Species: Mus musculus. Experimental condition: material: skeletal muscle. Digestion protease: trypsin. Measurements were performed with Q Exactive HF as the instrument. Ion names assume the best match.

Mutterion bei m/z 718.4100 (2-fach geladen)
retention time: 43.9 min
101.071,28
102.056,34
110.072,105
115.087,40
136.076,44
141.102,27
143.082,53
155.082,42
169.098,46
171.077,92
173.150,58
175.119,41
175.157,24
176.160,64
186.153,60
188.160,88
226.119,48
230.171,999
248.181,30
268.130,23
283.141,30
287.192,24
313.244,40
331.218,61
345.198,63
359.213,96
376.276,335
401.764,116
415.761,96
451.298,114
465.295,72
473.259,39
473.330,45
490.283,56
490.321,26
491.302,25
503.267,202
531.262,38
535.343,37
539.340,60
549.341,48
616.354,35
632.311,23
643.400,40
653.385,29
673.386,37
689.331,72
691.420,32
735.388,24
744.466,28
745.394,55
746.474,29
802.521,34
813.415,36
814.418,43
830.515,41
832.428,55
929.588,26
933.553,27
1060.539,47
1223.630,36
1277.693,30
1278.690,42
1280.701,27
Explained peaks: 230.171 -> cleaved tag | 376.276 -> y1 | 503.267 -> b3 | 745.394 -> b5 | 832.428 -> b6 | 1060.539 -> b8 | 814.418 -> b6-H2O | 616.354 -> b4 | 102.056 -> E immonium | 691.420 -> y4 | 933.553 -> y6 | 491.302 -> y2 | 287.192 -> b1
Leading candidate: [TMT6plex]-GTDLESLDK[TMT6plex]
Reliability: 99%
Not ruled out: none
Modified residues: a TMT 6/10/11-plex tag on the N-terminus and a TMT 6/10/11-plex tag on K9; Chemical formula: C56[13C]8H108N12[15N]2O22; Calculated monoisotopic mass: 1434.7972 Da; Mass error: +5.8 ppm; Bonds covered: 7 of 8; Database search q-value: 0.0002; From protein: ATP-dependent zinc metalloprotease YME1L1 (Yme1l1, O88967); Protein positions: 187-195; Order taken from the database: T2-D3